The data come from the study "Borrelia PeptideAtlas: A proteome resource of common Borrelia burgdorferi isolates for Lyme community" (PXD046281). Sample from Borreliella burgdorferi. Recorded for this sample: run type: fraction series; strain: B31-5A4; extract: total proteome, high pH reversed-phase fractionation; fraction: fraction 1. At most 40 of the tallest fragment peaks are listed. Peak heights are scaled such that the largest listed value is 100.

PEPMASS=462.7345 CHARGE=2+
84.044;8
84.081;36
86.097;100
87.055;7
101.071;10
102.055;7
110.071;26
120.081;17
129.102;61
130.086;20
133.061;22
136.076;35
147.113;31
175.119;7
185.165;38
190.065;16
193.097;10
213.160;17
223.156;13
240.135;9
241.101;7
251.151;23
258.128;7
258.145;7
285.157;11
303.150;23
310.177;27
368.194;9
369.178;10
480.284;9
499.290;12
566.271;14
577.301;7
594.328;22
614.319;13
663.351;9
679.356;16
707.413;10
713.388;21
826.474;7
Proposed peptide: KEEN(deam)IYK
Confidence: likely
Other possibilities: KEENIYK with an M+1 precursor (unlikely)
Deamidation and a 13C precursor both add about 1 Da.
Observed mass: 923.454 Da
Fragment assignments under the best match: [(86.10, "imm L/I"), (129.10, "y1-H2O"), (84.08, "imm K-NH3"), (136.08, "imm Y"), (147.11, "y1"), (310.18, "y2"), (130.09, "y1-NH3"), (369.18, "b3-H2O"), (240.14, "b2-H2O"), (84.04, "imm E-H2O"), (258.15, "b2"), (102.06, "imm E")]